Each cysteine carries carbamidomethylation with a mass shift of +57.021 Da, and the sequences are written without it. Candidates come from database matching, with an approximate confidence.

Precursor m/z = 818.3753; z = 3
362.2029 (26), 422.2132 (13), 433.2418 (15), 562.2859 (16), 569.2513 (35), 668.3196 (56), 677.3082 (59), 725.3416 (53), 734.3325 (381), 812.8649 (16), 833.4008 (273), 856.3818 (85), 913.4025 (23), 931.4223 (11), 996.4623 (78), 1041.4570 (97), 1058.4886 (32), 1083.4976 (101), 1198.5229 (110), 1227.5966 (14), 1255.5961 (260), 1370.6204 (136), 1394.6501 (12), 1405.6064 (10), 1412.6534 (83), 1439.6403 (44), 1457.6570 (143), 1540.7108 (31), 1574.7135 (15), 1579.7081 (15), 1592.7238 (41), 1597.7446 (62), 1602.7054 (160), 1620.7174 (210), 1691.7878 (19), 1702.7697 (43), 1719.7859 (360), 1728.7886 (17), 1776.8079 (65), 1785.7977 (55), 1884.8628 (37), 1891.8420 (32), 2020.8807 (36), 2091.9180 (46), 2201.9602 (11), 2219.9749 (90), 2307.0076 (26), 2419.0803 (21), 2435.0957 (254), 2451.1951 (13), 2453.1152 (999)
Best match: HQGVM(+15.99)VGMGQK(+86.04)DSYVGDEAQSK
Assignment confidence: good
Next best: none
Mods: oxidation on M5 and hydroxyisobutyrylation on K11; Precursor mass error: +1.7 ppm; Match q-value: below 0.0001; Neutral mass: 2452.104 Da
Peak annotations: 2453.1152: precursor; 734.3325: y7; 1719.7859: b15; 833.4008: y8; 1255.5961: b11; 1620.7174: b14; 1602.7054: b14-H2O; 1457.6570: b13; 1370.6204: b12; 1198.5229: y11; 1083.4976: y10; 1041.4570: b10; 2219.9749: b20; 856.3818: b8; 1412.6534: y12; 996.4623: y9; 1776.8079: b16; 1597.7446: y14; 677.3082: y6; 668.3196: b6; 1785.7977: y16; 725.3416: b7; 2091.9180: b19; 1439.6403: b13-H2O; 1702.7697: b15-NH3; 1592.7238: a14; 1884.8628: y17; 2020.8807: b18; 569.2513: b5; 1891.8420: b17; 1540.7108: y13; 362.2029: y3; 2307.0076: b21; 913.4025: b9; 1691.7878: a15; 1728.7886: y15; 562.2859: y5; 433.2418: y4; 1227.5966: a11; 422.2132: b4; 1394.6501: y12-H2O; 2201.9602: b20-H2O

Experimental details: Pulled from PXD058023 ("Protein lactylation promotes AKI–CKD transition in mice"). Source species: Mus musculus. Digestion enzyme: trypsin. The instrument was timsTOF Pro. Fragments with a clear isotope pattern were recalculated as singly charged ions.